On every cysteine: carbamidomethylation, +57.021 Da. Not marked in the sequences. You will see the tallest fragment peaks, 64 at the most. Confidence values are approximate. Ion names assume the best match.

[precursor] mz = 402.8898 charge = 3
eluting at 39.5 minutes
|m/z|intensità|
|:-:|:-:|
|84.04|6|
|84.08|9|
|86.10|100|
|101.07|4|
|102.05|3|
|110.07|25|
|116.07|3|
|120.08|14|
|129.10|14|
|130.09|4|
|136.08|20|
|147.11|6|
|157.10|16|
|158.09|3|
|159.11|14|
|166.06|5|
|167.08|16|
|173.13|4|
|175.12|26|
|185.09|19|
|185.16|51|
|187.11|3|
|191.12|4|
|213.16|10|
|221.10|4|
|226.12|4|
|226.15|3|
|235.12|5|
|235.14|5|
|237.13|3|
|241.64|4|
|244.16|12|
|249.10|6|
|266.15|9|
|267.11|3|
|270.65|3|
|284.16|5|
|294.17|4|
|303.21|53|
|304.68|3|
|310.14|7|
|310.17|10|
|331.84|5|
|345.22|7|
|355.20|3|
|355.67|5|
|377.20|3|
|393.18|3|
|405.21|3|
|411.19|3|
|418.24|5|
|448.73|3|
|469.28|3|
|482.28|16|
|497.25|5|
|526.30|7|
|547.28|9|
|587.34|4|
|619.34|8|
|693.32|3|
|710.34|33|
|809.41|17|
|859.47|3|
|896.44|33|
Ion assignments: 86.10 [immonium L/I] | 303.21 [y2] | 185.16 [a2] | 896.44 [y7] | 710.34 [y5] | 175.12 [y1] | 136.08 [immonium Y] | 185.09 [internal PS] | 809.41 [y6] | 167.08 [internal PS-H2O] | 157.10 [internal PS-CO] | 159.11 [internal SV-CO] | 213.16 [b2] | 266.15 [internal VPS-H2O] | 547.28 [y4] | 84.08 [immonium K-NH3] | 84.04 [immonium E-H2O] | 418.24 [y3] | 331.84 [y8^3] | 284.16 [internal VPS] | 355.67 [y5^2] | 497.25 [y8^2] | 448.73 [y7^2] | 405.21 [y6^2] | 158.09 [y1-NH3] | 693.32 [y5-NH3] | 102.05 [immonium E] | 187.11 [internal SV]
Shortlist:
1. IVPSVYEDKR selected as M+1 (confidence 90%)
2. LPHGYLGPQPK (confidence 5%)
Molecular formula: C54H88N14O17 | Theoretical neutral mass: 1204.6452 Da | Share of listed intensity explained: 69% | Observed mass: 1205.648 Da (M+1 peak)

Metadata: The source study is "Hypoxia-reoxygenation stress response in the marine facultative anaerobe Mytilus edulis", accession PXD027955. The sample material stems from Mytilus edulis. The proteins had been digested by trypsin. Spectrometer: Q Exactive.